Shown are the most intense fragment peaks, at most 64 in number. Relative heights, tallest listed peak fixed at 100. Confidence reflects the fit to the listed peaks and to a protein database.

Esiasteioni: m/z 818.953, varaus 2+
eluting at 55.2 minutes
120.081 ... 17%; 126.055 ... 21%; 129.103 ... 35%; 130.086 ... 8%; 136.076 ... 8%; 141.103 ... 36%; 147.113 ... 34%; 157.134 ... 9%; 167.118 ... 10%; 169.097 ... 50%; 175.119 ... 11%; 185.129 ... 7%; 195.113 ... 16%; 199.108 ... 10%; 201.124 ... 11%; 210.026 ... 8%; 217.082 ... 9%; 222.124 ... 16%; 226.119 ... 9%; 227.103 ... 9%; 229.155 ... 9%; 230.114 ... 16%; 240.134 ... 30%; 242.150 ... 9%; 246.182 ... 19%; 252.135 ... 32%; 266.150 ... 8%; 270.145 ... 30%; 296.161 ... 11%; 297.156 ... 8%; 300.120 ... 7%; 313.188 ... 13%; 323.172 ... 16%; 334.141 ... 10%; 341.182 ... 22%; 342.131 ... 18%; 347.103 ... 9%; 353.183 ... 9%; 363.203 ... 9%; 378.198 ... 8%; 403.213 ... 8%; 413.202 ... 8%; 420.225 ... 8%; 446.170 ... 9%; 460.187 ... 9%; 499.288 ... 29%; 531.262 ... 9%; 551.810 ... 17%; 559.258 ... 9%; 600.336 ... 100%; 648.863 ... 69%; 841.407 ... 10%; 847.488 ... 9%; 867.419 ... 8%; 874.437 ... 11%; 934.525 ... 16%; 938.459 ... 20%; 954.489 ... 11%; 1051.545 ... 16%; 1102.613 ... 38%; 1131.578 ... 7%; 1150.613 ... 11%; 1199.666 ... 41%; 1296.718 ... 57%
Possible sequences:
* APATPPPASSGSSVALVK (99%)
Chemical formula: C72H121N19O24
Intensity explained: 69%
Cleavages seen: 9 of 17
Observed mass: 1635.891 Da
Ions assigned:
m/z 147.113: y1
m/z 246.182: y2
m/z 847.488: y9
m/z 934.525: y10
m/z 1102.613: y12
m/z 551.810: y12^2
m/z 1199.666: y13
m/z 600.336: y13^2
m/z 1296.718: y14
m/z 648.863: y14^2
m/z 169.097: b2
m/z 240.134: b3
m/z 341.182: b4
m/z 129.103: y1-H2O
m/z 130.086: y1-NH3
m/z 229.155: y2-NH3
m/z 222.124: b3-H2O
m/z 323.172: b4-H2O
m/z 420.225: b5-H2O
m/z 141.103: a2
m/z 313.188: a4
m/z 157.134: int(AL-CO)
m/z 167.118: int(PP-CO)
m/z 185.129: int(AL)
m/z 195.113: int(PP)
m/z 199.108: int(TP)
m/z 252.135: int(PAT-H2O)
m/z 266.150: int(PPA)
m/z 270.145: int(PAT)
m/z 296.161: int(TPP)
m/z 353.183: int(PPAS)
m/z 363.203: int(PPPA)

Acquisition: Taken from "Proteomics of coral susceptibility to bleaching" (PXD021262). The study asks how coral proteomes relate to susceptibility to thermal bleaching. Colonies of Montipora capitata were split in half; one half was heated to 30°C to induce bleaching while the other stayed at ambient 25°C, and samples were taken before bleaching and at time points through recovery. Digestion: trypsin. Mass spectrometer Q Exactive, fragmentation HCD.